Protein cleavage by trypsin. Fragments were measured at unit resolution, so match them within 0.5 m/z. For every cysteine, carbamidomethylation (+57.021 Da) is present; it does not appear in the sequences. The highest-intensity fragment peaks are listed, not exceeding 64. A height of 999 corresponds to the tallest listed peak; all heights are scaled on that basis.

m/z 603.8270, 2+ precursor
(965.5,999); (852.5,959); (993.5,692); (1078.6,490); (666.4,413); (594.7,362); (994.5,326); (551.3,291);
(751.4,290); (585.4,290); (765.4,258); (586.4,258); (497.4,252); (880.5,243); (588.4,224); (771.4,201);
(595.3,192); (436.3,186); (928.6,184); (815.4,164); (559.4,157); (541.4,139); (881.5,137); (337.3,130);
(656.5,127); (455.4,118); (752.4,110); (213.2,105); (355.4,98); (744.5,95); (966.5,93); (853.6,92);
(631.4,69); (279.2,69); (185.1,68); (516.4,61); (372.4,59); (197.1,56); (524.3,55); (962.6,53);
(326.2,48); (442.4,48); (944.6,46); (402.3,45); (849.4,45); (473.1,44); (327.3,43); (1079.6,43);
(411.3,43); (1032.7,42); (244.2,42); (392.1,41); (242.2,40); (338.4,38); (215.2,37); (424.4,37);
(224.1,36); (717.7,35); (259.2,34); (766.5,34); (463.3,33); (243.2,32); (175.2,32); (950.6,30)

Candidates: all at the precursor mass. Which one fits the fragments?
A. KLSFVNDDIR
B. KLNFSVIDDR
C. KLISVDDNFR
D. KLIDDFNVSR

Option C.

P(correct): 99%
Matched peaks: 175.2 [y1], 242.2 [b2], 337.3 [b3-H2O], 355.4 [b3], 424.4 [b4-H2O], 436.3 [y3], 442.4 [b4], 541.4 [b5], 551.3 [y4], 594.7 [parent-H2O++], 656.5 [b6], 666.4 [y5], 765.4 [y6], 766.5 [y6 13C], 771.4 [b7], 852.5 [y7], 853.6 [y7 13C], 965.5 [y8], 966.5 [y8 13C], 1032.7 [b9], 1078.6 [y9], 1079.6 [y9 13C]